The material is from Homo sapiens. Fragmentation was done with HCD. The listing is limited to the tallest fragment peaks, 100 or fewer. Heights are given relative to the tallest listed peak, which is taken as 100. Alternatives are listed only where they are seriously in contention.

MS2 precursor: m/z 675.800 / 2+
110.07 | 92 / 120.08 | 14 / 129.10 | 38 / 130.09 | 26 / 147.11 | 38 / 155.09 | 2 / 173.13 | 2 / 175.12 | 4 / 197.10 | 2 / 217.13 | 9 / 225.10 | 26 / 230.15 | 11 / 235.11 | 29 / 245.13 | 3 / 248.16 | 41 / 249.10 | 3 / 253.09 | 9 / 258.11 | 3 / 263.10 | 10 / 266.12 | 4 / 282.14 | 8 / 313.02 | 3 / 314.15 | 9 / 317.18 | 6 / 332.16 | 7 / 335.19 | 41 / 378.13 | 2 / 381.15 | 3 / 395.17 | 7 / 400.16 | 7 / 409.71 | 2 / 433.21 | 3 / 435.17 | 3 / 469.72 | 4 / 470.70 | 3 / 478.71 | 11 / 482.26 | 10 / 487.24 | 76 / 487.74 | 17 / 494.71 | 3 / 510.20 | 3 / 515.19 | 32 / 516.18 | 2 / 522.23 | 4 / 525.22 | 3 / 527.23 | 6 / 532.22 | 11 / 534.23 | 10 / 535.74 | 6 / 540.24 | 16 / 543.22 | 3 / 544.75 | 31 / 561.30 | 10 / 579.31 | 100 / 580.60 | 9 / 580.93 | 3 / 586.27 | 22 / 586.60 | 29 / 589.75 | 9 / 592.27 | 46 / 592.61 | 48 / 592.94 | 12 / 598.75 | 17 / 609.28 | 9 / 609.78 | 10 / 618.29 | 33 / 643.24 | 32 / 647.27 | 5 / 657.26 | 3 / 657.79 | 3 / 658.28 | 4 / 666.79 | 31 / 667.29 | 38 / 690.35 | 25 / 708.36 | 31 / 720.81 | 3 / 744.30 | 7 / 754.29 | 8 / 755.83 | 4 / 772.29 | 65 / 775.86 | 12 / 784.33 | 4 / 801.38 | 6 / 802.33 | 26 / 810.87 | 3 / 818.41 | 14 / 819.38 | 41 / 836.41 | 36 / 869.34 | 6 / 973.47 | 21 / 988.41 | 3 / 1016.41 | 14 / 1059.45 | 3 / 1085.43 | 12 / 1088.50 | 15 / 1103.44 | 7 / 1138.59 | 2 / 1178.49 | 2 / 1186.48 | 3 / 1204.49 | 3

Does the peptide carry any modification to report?
Nope.

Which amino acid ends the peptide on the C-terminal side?
Lysine, written K.

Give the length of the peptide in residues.
It contains 11 residues.

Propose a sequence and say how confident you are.
DFDHQEPFSTK [0.99]

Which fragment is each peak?
y5 (579.31), immonium H (110.07), y8++ (487.24), b6 (772.29), y2 (248.16), y3 (335.19), y7-NH3 (819.38), y1 (147.11), y1-H2O (129.10), parent-NH3++ (667.29), y7 (836.41), y10++ (618.29), b4 (515.19), b5 (643.24), y9++ (544.75), parent-H2O++ (666.79), y6 (708.36), a2 (235.11), y1-NH3 (130.09), internal-DH-CO (225.10), y6-H2O (690.35), y8 (973.47), y9 (1088.50), y7-H2O (818.41), b8 (1016.41), immonium F (120.08), b9-H2O (1085.43), y2-H2O (230.15), y4 (482.26), b2 (263.10), y5-H2O (561.30), y10-NH3++ (609.78), internal-PF-CO (217.13), y10-H2O++ (609.28), internal-DH (253.09), internal-PFS-H2O (314.15), b6-H2O (754.29), internal-PFS (332.16), a6 (744.30), internal-FDH (400.16), b9 (1103.44), internal-HQE (395.17), y9-H2O++ (535.74), y3-H2O (317.18), b7 (869.34), internal-HQ (266.12), b7++ (435.17), internal-PFST (433.21), b10-H2O (1186.48), internal-DHQ (381.15), b10 (1204.49), internal-DHQE (510.20), b9-H2O++ (543.22), internal-PF (245.13), internal-QE (258.11), a8 (988.41), b3 (378.13), y7-H2O++ (409.71)

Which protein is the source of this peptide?
Probable tRNA methyltransferase 9B (TRMT9B, Q9P272), residues 293 to 303.

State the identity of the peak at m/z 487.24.
The m/z 487.24 peak is y8++, meaning the last 8 residues (HQEPFSTK), charge 2+.